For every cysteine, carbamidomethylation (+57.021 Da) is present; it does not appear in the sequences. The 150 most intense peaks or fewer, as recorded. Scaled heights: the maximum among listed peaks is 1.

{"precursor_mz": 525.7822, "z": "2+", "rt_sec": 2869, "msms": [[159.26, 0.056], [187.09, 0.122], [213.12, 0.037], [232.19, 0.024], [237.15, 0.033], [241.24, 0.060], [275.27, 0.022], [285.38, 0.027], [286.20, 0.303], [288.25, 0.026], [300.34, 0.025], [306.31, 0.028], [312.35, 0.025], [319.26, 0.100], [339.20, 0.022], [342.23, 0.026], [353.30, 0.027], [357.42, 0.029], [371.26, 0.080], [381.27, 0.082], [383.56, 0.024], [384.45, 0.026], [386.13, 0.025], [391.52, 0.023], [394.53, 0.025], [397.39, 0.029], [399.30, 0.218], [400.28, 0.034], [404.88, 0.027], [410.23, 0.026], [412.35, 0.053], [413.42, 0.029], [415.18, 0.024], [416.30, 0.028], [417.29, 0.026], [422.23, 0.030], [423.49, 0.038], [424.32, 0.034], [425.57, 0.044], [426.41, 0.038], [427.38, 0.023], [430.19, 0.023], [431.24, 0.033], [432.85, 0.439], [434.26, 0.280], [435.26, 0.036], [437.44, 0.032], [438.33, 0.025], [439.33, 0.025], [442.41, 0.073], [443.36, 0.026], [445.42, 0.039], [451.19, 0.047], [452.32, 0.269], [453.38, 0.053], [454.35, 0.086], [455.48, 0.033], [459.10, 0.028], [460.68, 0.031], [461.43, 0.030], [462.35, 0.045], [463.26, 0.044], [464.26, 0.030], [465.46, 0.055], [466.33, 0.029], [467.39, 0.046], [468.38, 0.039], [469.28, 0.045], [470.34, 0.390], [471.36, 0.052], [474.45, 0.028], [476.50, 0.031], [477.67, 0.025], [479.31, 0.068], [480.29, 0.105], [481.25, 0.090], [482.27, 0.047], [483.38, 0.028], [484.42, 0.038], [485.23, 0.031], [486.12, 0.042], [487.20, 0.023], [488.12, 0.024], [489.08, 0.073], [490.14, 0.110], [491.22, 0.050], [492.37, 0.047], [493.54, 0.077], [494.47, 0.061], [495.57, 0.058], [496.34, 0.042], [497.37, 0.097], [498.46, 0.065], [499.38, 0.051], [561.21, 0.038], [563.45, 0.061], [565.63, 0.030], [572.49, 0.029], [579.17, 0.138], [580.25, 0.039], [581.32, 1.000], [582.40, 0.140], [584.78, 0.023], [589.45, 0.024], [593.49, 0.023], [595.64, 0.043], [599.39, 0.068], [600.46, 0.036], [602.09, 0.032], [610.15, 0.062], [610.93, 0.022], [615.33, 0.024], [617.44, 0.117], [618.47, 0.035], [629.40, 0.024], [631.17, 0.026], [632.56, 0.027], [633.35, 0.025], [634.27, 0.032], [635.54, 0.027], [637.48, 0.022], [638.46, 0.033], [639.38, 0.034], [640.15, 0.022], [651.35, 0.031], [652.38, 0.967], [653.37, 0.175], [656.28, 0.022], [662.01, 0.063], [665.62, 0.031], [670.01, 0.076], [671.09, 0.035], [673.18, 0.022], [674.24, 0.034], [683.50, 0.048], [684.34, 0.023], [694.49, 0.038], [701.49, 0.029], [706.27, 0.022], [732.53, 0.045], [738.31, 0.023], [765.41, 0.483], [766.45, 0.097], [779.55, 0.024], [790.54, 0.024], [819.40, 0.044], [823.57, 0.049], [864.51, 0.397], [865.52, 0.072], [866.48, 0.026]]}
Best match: SVVLAFDSGR, 99%
Modified residues: none
Calculated mass: 1049.5506 Da
Precursor mass error: -0.7 ppm
Backbone bonds with an ion: 7 of 9
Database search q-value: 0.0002
Protein match: ER membrane protein complex subunit 1 (TCDM_02452, V5BW22)
Precursor neutral mass: 1049.550 Da
Matched peaks:
y5	581.32
y6	652.38
y7	765.41
y8++	432.85
y8	864.51
b5	470.34
b3	286.20
y4	434.26
b5-H2O	452.32
b4	399.30
y6 isotope	653.37
y5 isotope	582.40
b2	187.09
b6	617.44
y3	319.26
y7 isotope	766.45
b4-H2O	381.27
a4	371.26
y8 isotope	865.52
b6-H2O	599.39
b5-H2O isotope	453.38
b5 isotope	471.36
b7	732.53
y4 isotope	435.26
b6 isotope	618.47
b4 isotope	400.28
y2	232.19

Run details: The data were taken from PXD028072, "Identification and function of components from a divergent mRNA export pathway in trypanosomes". The sample was sourced from Trypanosoma cruzi Dm28c. Sample conditions: strain: Dm28c; genotype: wild type. The proteins were cleaved with trypsin. The instrument in this experiment was LTQ Orbitrap XL ETD. Expect fragment mass errors of up to 0.5 m/z.